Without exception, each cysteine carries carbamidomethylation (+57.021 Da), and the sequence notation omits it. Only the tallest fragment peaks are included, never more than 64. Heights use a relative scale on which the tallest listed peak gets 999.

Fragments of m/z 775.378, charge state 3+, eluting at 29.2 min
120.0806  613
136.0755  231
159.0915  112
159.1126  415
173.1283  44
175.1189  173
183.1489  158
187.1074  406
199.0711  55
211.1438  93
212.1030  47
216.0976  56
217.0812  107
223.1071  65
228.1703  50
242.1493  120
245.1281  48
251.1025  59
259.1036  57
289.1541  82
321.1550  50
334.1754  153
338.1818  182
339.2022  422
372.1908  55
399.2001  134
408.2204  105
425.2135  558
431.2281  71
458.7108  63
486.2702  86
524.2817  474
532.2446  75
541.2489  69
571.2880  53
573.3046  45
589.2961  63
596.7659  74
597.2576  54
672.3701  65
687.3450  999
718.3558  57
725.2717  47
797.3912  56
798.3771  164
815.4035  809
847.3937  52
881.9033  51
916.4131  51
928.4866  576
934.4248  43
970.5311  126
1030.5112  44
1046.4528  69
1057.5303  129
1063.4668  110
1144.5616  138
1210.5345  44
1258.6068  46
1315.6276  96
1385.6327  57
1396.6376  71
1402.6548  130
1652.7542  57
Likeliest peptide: SVFPIQSYSGNSELQYVSYR
Probability correct: 0.99
Also possible: none found
Matched intensity: 84%
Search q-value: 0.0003
Neutral mass: 2323.112 Da
Residues the ladder does not order: S1-V2, I5-Q6, S7-Y8
Peak labels:
120.0806  613 "imm. F"
136.0755  231 "imm. Y"
159.0915  112 "unknown"
159.1126  415 "a2"
173.1283  44 "unknown"
175.1189  173 "y1"
183.1489  158 "int(PI-CO)"
187.1074  406 "b2"
199.0711  55 "int(SE-H2O)"
211.1438  93 "int(PI)"
212.1030  47 "unknown"
216.0976  56 "int(QS)"
217.0812  107 "int(SE)"
223.1071  65 "int(SY-CO)"
228.1703  50 "unknown"
242.1493  120 "int(IQ)"
245.1281  48 "int(FP)"
251.1025  59 "int(SY)"
259.1036  57 "int(SGN)"
289.1541  82 "unknown"
321.1550  50 "y2-NH3"
334.1754  153 "b3"
338.1818  182 "y2"
339.2022  422 "int(PIQ)"
372.1908  55 "unknown"
399.2001  134 "y6-H2O²⁺"
408.2204  105 "unknown"
425.2135  558 "y3"
431.2281  71 "b4"
458.7108  63 "unknown"
486.2702  86 "int(FPIQ)"
524.2817  474 "y4"
532.2446  75 "unknown"
541.2489  69 "unknown"
571.2880  53 "unknown"
573.3046  45 "unknown"
589.2961  63 "int(PIQSY)"
596.7659  74 "unknown"
597.2576  54 "unknown"
672.3701  65 "b6"
687.3450  999 "y5"
718.3558  57 "unknown"
725.2717  47 "unknown"
797.3912  56 "y6-H2O"
798.3771  164 "y6-NH3"
815.4035  809 "y6"
847.3937  52 "unknown"
881.9033  51 "y15-H2O²⁺"
916.4131  51 "unknown"
928.4866  576 "y7"
934.4248  43 "unknown"
970.5311  126 "unknown"
1030.5112  44 "unknown"
1046.4528  69 "unknown"
1057.5303  129 "y8"
1063.4668  110 "unknown"
1144.5616  138 "y9"
1210.5345  44 "unknown"
1258.6068  46 "y10"
1315.6276  96 "y11"
1385.6327  57 "y12-NH3"
1396.6376  71 "b13"
1402.6548  130 "y12"
1652.7542  57 "y14"

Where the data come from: Experimental condition: material: biological traces on historical clothing; extract: SDS-PAGE single band, trypsin digest. Digestion of the proteins employed trypsin. Instrument = Orbitrap Astral.